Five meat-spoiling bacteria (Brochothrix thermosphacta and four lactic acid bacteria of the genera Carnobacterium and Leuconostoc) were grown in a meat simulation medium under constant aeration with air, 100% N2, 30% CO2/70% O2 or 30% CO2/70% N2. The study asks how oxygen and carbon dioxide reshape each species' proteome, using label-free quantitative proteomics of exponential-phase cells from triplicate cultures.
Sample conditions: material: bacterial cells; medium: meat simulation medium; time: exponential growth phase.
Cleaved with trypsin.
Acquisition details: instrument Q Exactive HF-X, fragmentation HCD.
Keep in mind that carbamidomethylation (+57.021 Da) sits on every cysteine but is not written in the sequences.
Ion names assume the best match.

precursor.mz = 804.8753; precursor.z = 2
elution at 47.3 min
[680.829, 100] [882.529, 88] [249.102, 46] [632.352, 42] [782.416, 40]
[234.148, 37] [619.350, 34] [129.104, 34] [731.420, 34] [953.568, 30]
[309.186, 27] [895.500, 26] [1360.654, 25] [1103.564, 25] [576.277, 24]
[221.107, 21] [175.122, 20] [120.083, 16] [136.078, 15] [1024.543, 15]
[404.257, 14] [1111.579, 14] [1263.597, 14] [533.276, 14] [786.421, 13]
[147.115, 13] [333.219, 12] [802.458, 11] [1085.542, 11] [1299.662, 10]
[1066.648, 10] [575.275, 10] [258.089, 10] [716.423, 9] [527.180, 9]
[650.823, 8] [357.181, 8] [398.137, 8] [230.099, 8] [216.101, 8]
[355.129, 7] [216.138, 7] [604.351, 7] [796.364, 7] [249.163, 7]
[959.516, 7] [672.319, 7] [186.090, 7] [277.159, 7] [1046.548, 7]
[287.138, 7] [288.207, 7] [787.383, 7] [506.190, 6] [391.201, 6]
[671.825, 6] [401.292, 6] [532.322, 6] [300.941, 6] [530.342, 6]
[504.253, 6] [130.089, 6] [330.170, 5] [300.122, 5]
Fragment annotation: 175.12 (y1), 288.21 (y2), 401.29 (y3), 530.34 (y4), 716.42 (y5), 959.52 (y7), 1046.55 (y8), 1103.56 (y9), 1263.60 (y10), 1360.65 (y11), 680.83 (y11^2+), 249.10 (b2), 506.19 (b4), 671.83 (y11-18^2+), 672.32 (y11-17^2+), 221.11 (a2), 796.36 (p-17^2+)
Proposed peptides:
#1 [Gln->pyro-Glu]-QHPCGSNEWEIIR (confidence 0.99)
Modified residues: cyclisation to pyroglutamate on the N-terminus
Precursor mass error: +13.0 ppm
Bonds covered: 10 of 12
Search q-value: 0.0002
Source protein: DUF951 domain-containing protein (BTBSAS_60085, A0A291BXQ3)
Species: Brochothrix thermosphacta
Precursor neutral mass: 1607.736 Da
Residues whose order the peaks leave open: Q1-H2, N7-E8